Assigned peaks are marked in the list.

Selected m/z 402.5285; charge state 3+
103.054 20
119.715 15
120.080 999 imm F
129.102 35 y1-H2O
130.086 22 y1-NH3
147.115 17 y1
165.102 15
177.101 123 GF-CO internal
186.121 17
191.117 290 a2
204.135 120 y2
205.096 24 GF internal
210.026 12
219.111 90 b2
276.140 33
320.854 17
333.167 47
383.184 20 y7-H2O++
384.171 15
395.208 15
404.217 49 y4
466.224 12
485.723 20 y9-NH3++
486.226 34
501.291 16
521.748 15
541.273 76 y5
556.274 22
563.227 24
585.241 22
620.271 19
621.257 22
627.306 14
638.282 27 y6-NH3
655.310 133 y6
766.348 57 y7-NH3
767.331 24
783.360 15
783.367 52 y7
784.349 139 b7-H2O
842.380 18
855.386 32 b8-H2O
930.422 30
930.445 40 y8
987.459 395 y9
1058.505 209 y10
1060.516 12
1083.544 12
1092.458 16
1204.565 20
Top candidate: FAGFQNHAEGK 0.99
Error: +1.0 ppm
Intensity explained: 84%
Backbone bonds with an ion: 9 of 10
Protein match: Agglutinin domain-containing protein (E5676_scaffold266G001170, A0A5A7TF97)
Position in protein: 7-17
Measured neutral mass: 1204.564 Da
Residues the ladder does not order: A8-E9

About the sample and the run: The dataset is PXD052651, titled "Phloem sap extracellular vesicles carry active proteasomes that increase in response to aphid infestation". The sample was prepared from Cucumis melo var. momordica. The sample: material: phloem sap extracellular vesicles. Digestion enzyme: trypsin. The instrument in this experiment was TripleTOF 5600.